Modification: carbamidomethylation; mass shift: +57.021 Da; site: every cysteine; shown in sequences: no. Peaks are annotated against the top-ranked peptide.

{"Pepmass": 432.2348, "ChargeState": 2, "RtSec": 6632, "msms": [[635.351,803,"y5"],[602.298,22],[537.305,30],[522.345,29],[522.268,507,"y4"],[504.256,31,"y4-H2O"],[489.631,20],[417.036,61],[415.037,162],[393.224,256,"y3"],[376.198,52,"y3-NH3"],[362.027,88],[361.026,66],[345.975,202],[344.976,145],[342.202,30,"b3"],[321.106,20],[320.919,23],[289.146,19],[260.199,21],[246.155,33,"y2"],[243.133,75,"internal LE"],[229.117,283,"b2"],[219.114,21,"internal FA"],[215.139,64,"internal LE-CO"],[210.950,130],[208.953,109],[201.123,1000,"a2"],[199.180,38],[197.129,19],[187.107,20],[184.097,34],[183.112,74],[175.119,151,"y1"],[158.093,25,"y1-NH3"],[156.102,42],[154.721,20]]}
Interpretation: DLLEFAR (confidence 0.99)
Modifications: none
Molecular formula: C39H62N10O12
Calculated monoisotopic mass: 862.4549 Da
Share of listed intensity explained: 70%
Cleavages seen: 5 of 6
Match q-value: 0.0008
Source protein: Uncharacterized phosphosugar isomerase aq_1546 (aq_1546, O67500)
Order not shown by the fragments: D1-L2

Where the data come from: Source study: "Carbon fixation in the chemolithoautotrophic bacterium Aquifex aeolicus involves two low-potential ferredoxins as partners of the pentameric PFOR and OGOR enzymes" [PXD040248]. Derived from Aquifex aeolicus. The sample: strain: VF5; material: cells; medium: SME mineral medium with thiosulfate under H2/CO2; time: late exponential phase; extract: total protein extract (5% SDS), S-Trap digestion. enzyme=trypsin. Run on Q Exactive, fragmented with HCD.